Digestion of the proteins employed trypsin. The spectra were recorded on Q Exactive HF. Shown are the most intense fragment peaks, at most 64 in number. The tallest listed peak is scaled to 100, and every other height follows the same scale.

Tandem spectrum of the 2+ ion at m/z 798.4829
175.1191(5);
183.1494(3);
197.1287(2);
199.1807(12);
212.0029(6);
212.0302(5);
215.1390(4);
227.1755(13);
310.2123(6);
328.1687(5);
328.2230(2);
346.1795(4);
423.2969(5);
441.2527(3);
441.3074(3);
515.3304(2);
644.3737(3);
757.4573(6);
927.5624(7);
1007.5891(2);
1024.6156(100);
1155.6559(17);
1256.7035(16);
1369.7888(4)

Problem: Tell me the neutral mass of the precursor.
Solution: 1594.951 Da, from (m/z − 1.00728) × 2.

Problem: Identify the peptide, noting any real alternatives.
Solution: LLLTMPGLIELQVR
Confidence: high, 99%
Other candidates: none found

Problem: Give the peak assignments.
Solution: y1 (175.12); y4 (515.33); y5 (644.37); y6 (757.46); y8 (927.56); y9 (1024.62); y10 (1155.66); y11 (1256.70); y12 (1369.79); b2 (227.18); b4 (441.31); y9-17 (1007.59); b4-18 (423.30); a2 (199.18); int LT-18 (197.13); int LT (215.14); int LLT-18 (310.21); int LTM-18 (328.17); int LLT (328.22); int LTM (346.18)

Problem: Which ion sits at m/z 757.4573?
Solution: The peak at m/z 757.4573 comes from y6, that is, the last 6 residues (IELQVR), charge 1+.

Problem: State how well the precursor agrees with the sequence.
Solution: Error in ppm: +2.0 (calculated m/z 798.4813).

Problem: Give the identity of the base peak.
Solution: The ion y9 accounts for m/z 1024.6156: the last 9 residues (PGLIELQVR), charge 1+.